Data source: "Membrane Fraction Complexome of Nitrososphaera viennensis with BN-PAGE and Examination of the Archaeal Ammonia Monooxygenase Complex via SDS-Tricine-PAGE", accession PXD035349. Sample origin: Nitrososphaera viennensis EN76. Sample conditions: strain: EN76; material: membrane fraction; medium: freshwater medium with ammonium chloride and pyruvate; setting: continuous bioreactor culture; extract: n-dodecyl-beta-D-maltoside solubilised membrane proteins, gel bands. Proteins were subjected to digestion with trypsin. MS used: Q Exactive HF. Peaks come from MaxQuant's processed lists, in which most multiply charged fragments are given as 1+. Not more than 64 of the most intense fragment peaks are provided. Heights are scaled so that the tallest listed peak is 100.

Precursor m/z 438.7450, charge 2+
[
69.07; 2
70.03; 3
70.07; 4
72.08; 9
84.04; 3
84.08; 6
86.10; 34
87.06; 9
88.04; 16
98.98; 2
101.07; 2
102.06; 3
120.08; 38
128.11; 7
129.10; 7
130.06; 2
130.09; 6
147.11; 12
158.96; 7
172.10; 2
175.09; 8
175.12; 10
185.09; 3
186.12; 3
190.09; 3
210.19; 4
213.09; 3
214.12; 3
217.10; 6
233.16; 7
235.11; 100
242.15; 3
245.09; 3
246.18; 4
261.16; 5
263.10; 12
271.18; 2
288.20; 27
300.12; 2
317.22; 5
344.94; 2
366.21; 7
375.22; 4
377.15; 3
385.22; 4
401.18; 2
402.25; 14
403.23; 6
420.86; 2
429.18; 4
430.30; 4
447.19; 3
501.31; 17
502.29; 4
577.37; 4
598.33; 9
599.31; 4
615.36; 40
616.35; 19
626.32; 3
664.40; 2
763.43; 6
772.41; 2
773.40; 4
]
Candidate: (+26)-EGSFLAVK (confidence 70%)
Measured neutral mass: 875.475 Da
Identified fragments: y1 147.11, y2 246.18, y3 317.22, y4 430.30, y5 577.37, y6 664.40, b2 213.09, b3 300.12, b4 447.19, y1-18 129.10, y1-17 130.09, b4-18 429.18, a2 185.09, imm V 72.08, imm E-18 84.04, imm K-17 84.08, imm L/I 86.10, imm E 102.06, imm F 120.08